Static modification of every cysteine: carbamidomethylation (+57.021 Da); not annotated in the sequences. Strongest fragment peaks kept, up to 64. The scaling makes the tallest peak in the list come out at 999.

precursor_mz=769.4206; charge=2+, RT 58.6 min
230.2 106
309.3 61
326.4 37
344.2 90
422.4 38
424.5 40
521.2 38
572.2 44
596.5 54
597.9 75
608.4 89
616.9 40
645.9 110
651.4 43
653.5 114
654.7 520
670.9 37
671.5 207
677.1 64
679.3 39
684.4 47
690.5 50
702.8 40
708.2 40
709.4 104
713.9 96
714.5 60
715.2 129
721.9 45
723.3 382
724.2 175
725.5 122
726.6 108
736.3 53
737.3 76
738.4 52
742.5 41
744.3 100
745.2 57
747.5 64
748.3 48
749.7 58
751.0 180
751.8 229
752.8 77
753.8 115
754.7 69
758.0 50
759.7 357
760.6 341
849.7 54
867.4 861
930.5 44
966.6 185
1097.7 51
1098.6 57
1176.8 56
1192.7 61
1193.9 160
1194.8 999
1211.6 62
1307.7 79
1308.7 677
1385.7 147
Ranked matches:
1. TQNPMVTGTSVLGVK(+6.02) 0.99
Theoretical neutral mass: 1536.8277 Da | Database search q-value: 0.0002 | Precursor neutral mass: 1536.827 Da
Marked peaks: 230.2 [b2], 309.3 [y3], 344.2 [b3], 422.4 [y4], 572.2 [b5], 597.9 [y12++], 608.4 [y6], 645.9 [y13-H2O++], 653.5 [b6-H2O], 654.7 [y13++], 671.5 [b6], 709.4 [y7], 849.7 [y9-H2O], 867.4 [y9], 930.5 [b9], 966.6 [y10], 1097.7 [y11], 1098.6 [b11-H2O], 1176.8 [y12-H2O], 1194.8 [y12], 1211.6 [b12-H2O], 1308.7 [y13], 1385.7 [b14]

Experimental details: The sample derives from Mus musculus. Experimental condition: strain: TtT/GF; material: cultured cells; silac mix: vehicle (light) and SB431542 TGFβ receptor I inhibitor (heavy); fraction: fraction 17. Cleavage enzyme: trypsin. Recorded on LTQ Orbitrap. Fragment m/z values are accurate only to about 0.5.